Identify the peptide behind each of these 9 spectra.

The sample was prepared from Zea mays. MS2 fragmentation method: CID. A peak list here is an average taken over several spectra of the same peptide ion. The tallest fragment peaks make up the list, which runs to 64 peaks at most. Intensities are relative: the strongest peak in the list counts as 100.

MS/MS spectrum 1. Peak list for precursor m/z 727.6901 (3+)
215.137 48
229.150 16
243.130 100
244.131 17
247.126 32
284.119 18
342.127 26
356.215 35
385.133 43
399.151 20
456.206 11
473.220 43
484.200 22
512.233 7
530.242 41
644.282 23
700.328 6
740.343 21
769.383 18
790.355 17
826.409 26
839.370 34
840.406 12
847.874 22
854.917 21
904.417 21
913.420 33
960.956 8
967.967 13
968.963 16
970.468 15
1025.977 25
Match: LEIPDGDVLENKDVNGPEDL
Confidence in the match: 90%
PTMs: none
Matched intensity: 81%
Ion assignments: a2 = 215.137, b2 = 243.130, internal KD = 244.131, y2 = 247.126, internal GPE = 284.119, internal PED = 342.127, b3 = 356.215, internal PDGD = 385.133, internal GPED = 399.151, y4 = 473.220, internal PDGDV = 484.200, y5-18 = 512.233, y5 = 530.242, y6 = 644.282, b7 = 740.343, b14(2+) = 769.383, b15(2+) = 826.409, b16(2+) = 854.917, y17-18(2+) = 904.417, y17(2+) = 913.420, y18-18(2+) = 960.956, b18(2+) = 967.967, y19-17(2+) = 1025.977

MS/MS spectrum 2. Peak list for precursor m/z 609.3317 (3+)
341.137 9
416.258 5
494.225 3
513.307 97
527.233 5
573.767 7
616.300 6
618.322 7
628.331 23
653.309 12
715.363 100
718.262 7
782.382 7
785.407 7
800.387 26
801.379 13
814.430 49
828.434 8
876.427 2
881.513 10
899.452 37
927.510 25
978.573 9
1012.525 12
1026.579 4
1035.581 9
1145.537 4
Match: LAAGPQDFVIVSDPAVAR
Confidence in the match: 90%
PTMs: none
Matched intensity: 83%
Ion assignments: internal PQD = 341.137, y4 = 416.258, y5 = 513.307, y6 = 628.331, b7 = 653.309, y7 = 715.363, b8-18 = 782.382, b8 = 800.387, b8 isotope = 801.379, y8 = 814.430, b9 = 899.452, y9 = 927.510, b10 = 1012.525, y10 = 1026.579

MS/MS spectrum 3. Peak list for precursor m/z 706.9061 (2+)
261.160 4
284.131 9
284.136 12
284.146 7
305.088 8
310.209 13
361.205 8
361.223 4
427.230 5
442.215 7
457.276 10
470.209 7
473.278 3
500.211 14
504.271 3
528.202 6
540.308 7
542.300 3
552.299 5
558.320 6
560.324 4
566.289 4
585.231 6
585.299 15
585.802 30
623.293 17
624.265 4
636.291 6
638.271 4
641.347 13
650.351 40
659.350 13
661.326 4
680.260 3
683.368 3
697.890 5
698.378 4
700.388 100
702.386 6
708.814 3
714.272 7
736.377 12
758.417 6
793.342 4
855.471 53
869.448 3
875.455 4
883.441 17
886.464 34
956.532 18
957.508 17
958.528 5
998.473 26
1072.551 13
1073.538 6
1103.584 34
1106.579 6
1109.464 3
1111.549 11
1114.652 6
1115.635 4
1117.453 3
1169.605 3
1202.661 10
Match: IPVFTPVWIANR
Confidence in the match: 99%
PTMs: none
Matched intensity: 33%
Ion assignments: b3 = 310.209, b4 = 457.276, y4 = 473.278, b5-18 = 540.308, y9(2+) = 552.299, b5 = 558.320, y11-18(2+) = 641.347, y11(2+) = 650.351, y5 = 659.350, parent-18(2+) = 697.890, parent-17(2+) = 698.378, y6 = 758.417, y7 = 855.471, y8 = 956.532, y9 = 1103.584, y10 = 1202.661

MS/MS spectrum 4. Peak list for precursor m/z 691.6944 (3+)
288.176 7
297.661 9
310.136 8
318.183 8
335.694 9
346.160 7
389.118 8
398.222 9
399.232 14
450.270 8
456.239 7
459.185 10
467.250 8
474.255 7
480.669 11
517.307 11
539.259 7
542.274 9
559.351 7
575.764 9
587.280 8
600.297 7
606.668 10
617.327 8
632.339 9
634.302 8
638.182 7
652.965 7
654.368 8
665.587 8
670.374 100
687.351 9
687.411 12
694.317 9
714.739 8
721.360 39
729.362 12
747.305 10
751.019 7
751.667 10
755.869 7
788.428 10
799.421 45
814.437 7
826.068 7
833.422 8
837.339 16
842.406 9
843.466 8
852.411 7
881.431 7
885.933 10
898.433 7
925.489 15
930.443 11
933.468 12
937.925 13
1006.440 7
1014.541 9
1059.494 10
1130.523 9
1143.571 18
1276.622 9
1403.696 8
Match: GVGAIFSPITAEMEPVGVGNK
Confidence in the match: 90%
PTMs: none
Matched intensity: 47%
Ion assignments: y3 = 318.183, y7(2+) = 335.694, b5 = 398.222, y4-18 = 399.232, y5 = 474.255, b7 = 632.339, y7 = 670.374, y14(2+) = 721.360, b8 = 729.362, y15-18(2+) = 755.869, y8 = 799.421, y17-18(2+) = 885.933, b10-18 = 925.489, y9 = 930.443, b11 = 1014.541, y10 = 1059.494, y11 = 1130.523, b12 = 1143.571, b14 = 1403.696

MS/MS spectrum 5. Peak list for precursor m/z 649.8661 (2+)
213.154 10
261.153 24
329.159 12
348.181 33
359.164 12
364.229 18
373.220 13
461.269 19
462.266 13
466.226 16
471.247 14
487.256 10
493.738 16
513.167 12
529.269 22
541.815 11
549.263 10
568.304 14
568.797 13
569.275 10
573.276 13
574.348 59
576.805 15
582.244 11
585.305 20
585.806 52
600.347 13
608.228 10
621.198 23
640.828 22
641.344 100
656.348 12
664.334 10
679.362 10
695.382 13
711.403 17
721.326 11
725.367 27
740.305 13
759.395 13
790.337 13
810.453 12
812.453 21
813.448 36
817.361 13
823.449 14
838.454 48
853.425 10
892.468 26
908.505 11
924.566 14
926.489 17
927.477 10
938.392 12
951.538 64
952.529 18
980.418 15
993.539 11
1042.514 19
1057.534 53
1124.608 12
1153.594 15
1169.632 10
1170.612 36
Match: KLMNTHLLSNK
Confidence in the match: 99%
PTMs: none
Matched intensity: 57%
Protein: Cytochrome P450 71C3 (CYP71C3, P93703)
Ion assignments: y2 = 261.153, y3 = 348.181, internal HLL = 364.229, b3 = 373.220, y4 = 461.269, b4 = 487.256, y9(2+) = 529.269, b10-17(2+) = 568.304, b10-17(2+) isotope = 568.797, y5 = 574.348, b10(2+) = 576.805, y10(2+) = 585.806, parent-17(2+) = 641.344, y6 = 711.403, b6 = 725.367, a7 = 810.453, y7 = 812.453, b7 = 838.454, y8 = 926.489, y8 isotope = 927.477, b8 = 951.538, b8 isotope = 952.529, y9 = 1057.534, y10-17 = 1153.594, y10 = 1170.612

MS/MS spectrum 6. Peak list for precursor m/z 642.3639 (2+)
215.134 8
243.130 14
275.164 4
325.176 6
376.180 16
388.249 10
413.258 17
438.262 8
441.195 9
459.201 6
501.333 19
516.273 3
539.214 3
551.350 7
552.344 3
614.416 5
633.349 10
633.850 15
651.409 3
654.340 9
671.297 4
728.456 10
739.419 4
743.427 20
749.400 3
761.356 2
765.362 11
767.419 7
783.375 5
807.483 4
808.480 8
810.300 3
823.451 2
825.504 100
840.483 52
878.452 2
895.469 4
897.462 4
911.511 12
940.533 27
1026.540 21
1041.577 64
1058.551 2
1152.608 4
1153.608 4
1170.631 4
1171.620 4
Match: LETDPNILLQK
Confidence in the match: 99%
PTMs: none
Matched intensity: 67%
Ion assignments: a2 = 215.134, b2 = 243.130, y2 = 275.164, y3 = 388.249, y7(2+) = 413.258, internal PNIL = 438.262, b4-18 = 441.195, b4 = 459.201, y4 = 501.333, internal PNILL = 551.350, internal PNILL isotope = 552.344, y5 = 614.416, parent-18(2+) = 633.349, parent-18(2+) isotope = 633.850, y6 = 728.456, b7-18 = 765.362, b7 = 783.375, y7-17 = 808.480, y7 = 825.504, b8-18 = 878.452, y8 = 940.533, y9 = 1041.577, y10-18 = 1152.608, y10-18 isotope = 1153.608, y10 = 1170.631, y10 isotope = 1171.620

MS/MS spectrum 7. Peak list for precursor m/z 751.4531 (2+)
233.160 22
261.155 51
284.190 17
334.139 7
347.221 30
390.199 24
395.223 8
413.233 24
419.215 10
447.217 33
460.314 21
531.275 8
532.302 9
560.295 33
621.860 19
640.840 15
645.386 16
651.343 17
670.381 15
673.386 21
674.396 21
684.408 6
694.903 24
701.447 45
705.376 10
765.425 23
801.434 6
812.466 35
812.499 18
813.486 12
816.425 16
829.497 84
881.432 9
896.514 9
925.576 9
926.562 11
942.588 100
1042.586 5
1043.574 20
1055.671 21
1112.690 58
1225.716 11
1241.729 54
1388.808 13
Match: IFEGLLQQLLSLK
Confidence in the match: 99%
PTMs: none
Matched intensity: 74%
Ion assignments: a2 = 233.160, b2 = 261.155, internal GLL = 284.190, internal FEG = 334.139, y3 = 347.221, b3 = 390.199, internal EGLL = 413.233, b4 = 447.217, y4 = 460.314, a5 = 532.302, b5 = 560.295, a6 = 645.386, b6 = 673.386, y6-17 = 684.408, y12(2+) = 694.903, y6 = 701.447, b7 = 801.434, y7-17 = 812.499, y7 = 829.497, y8-17 = 925.576, y8 = 942.588, b9 = 1042.586, y9 = 1055.671, y10 = 1112.690, y11 = 1241.729, y12 = 1388.808

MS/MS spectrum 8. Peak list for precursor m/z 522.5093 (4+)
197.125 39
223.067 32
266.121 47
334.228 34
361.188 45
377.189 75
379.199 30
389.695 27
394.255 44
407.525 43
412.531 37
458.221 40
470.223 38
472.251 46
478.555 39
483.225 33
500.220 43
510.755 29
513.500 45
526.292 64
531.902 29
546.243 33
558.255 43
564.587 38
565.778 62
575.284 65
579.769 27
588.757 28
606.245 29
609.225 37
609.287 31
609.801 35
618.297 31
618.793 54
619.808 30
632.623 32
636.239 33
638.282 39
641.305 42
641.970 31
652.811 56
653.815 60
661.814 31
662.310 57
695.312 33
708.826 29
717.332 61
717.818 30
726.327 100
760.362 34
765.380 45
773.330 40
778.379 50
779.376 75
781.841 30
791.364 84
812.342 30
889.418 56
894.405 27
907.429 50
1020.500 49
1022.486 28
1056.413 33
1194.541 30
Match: KHQLEESSQIEHDELHK
Confidence in the match: 99%
PTMs: none
Matched intensity: 41%
Ion assignments: b3-17 = 377.189, internal HQL = 379.199, y6(2+) = 389.695, y10(3+) = 412.531, internal SQIE = 458.221, b8(2+) = 470.223, y8(2+) = 510.755, y4 = 526.292, y9-18(2+) = 565.778, y10-18(2+) = 609.287, y10(2+) = 618.297, y5 = 641.305, y11-18(2+) = 652.811, y11(2+) = 661.814, y12-18(2+) = 717.332, y12-17(2+) = 717.818, y12(2+) = 726.327, y6-18 = 760.362, b6 = 765.380, y6 = 778.379, y13-18(2+) = 781.841, y7-18 = 889.418, y7 = 907.429, y8 = 1020.500

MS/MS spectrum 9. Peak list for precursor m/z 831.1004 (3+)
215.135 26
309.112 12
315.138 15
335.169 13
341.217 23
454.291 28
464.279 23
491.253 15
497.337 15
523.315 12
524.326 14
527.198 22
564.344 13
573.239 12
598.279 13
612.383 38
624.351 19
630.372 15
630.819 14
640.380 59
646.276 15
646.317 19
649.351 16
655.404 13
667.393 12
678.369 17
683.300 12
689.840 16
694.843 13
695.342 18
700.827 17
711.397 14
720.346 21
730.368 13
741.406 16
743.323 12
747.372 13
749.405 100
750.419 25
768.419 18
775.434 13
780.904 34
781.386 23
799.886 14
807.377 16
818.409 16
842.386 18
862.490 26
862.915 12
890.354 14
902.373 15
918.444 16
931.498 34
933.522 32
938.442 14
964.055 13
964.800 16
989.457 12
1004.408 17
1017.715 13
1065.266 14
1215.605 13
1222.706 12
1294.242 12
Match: IGAIVWAGYPGEEGGTAIADVLFGK
Confidence in the match: 90%
PTMs: none
Matched intensity: 45%
Ion assignments: internal WAG = 315.138, internal GAIV = 341.217, b5 = 454.291, y4 = 464.279, internal PGEEGG = 527.198, a6 = 612.383, y13-17(2+) = 630.819, b6 = 640.380, y6 = 678.369, y14-18(2+) = 694.843, y14-17(2+) = 695.342, b7 = 711.397, y7 = 749.405, b8-18 = 750.419, b8 = 768.419, y16(2+) = 780.904, y8 = 862.490, b9 = 931.498, y9 = 933.522